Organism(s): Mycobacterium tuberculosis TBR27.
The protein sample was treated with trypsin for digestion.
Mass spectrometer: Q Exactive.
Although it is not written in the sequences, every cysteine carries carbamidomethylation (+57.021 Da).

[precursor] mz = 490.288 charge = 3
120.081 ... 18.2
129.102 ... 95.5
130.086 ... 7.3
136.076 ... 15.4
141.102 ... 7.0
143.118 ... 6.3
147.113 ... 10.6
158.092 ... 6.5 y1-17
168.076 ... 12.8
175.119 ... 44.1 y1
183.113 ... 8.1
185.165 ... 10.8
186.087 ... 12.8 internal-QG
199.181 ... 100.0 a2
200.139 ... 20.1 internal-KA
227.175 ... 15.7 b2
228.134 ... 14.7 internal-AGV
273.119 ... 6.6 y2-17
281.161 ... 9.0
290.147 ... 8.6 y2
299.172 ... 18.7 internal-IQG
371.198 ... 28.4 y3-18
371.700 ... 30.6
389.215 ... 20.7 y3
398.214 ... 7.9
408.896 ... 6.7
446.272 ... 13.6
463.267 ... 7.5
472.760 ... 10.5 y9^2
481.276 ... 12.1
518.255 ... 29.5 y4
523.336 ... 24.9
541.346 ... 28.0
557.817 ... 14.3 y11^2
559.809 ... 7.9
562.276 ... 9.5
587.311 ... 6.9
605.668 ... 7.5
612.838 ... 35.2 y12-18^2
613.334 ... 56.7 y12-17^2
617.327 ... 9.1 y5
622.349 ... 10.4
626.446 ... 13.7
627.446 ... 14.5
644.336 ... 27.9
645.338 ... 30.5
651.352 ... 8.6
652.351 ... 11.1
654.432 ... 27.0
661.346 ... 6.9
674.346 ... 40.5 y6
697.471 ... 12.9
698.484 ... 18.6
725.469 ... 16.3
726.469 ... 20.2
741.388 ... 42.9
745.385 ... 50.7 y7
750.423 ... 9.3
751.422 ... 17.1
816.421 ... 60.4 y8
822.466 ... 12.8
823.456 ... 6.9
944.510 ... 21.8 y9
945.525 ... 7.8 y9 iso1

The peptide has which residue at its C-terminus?
Arginine, i.e. R.

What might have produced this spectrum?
{"LIQGLKAAGVEVDR": 0.99}